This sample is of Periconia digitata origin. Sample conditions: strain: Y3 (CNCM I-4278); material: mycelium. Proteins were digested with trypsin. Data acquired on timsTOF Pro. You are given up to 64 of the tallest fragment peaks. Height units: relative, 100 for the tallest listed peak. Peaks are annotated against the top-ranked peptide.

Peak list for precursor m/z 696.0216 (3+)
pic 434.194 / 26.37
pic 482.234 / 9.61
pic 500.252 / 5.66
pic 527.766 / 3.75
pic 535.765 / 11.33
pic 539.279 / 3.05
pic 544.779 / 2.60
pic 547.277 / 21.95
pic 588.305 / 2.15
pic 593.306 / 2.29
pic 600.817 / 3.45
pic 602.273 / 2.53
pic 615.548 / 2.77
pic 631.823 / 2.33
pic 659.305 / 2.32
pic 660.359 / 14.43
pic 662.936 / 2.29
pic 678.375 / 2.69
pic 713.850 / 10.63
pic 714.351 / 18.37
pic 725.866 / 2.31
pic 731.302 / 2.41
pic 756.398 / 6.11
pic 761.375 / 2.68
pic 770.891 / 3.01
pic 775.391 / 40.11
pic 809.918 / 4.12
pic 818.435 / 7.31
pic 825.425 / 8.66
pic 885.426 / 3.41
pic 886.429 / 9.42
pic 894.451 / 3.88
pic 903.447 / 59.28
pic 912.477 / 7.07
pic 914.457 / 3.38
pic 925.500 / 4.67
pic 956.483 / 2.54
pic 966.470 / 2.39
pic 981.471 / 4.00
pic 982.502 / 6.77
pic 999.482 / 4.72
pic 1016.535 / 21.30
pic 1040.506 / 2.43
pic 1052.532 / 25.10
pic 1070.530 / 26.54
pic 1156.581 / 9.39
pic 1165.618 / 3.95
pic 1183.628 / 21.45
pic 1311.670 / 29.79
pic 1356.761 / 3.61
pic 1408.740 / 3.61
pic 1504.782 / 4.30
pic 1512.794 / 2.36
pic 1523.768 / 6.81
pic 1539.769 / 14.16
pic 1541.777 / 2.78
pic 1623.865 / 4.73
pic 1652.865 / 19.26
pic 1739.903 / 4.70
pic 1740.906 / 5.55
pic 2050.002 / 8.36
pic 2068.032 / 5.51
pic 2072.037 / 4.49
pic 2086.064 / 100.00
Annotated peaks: 434.194 = y4 | 500.252 = b9++ | 535.765 = b10++ | 547.277 = y5 | 660.359 = y6 | 678.375 = b6-H2O | 713.850 = b13++ | 714.351 = b13++ 13C | 761.375 = b14-H2O++ | 775.391 = y7 | 818.435 = b15-NH3++ | 825.425 = b7 | 885.426 = y8-H2O | 886.429 = y8-NH3 | 894.451 = b8-H2O | 903.447 = y8 | 912.477 = b8 | 956.483 = b18++ | 981.471 = b9-H2O | 999.482 = b9 | 1016.535 = y9 | 1052.532 = b10-H2O | 1070.530 = b10 | 1156.581 = y11-H2O | 1165.618 = b11-H2O | 1183.628 = b11 | 1311.670 = b12 | 1539.769 = b14 | 1652.865 = b15 | 1739.903 = b16 | 1740.906 = b16 13C | 2086.064 = p
Candidates, best first:
1. EEKPLVESSALQDLISGDR (0.99)
Calculated monoisotopic mass: 2085.0590 Da
Precursor error: -7.7 ppm
Matched intensity: 82%
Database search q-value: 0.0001
Source protein: Peptide hydrolase (PDIGIT_LOCUS10627, A0A9W4UK89)
Location: 44-62
Organism: Periconia digitata
Observed mass: 2085.043 Da
Residues the ladder does not order: E1-E7, G17-D18